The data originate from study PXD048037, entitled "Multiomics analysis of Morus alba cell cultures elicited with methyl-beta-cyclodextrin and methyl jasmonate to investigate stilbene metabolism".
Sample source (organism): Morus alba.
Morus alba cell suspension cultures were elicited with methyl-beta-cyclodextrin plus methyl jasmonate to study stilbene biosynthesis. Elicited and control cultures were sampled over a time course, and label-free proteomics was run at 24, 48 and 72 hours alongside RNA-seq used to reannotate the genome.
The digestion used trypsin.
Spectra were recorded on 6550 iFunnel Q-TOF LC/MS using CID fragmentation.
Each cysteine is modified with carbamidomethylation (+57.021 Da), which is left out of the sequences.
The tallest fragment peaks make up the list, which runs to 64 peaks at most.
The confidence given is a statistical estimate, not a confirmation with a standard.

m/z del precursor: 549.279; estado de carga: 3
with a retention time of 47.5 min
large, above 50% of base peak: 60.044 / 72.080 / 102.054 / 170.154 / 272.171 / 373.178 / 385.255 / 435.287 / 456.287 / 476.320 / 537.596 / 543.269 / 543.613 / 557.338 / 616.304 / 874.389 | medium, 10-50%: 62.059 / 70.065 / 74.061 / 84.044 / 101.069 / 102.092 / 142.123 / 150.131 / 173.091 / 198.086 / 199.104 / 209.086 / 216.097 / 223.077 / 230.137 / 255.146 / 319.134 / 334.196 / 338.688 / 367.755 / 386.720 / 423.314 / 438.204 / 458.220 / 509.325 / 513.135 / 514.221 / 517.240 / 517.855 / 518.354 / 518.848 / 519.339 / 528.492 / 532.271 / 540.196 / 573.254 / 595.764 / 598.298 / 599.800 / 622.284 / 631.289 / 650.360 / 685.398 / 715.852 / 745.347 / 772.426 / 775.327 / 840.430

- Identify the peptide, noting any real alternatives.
  PTNGFVEESQTAIPR
Assignment confidence: secure

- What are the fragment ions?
  60.044 imm. S
70.065 imm. P
72.080 imm. V
84.044 imm. E-H2O
101.069 imm. Q
102.054 imm. E
173.091 int(TA)
198.086 int(TN-H2O)
199.104 b2
216.097 int(TN)
255.146 y2-NH3
272.171 y2
334.196 y6-H2O²⁺
385.255 y3
386.720 y7²⁺
456.287 y4
517.240 b5
543.269 parent-H2O³⁺
557.338 y5
598.298 b6-H2O
616.304 b6
685.398 y6
715.852 y13-NH3²⁺
745.347 b7
772.426 y7
874.389 b8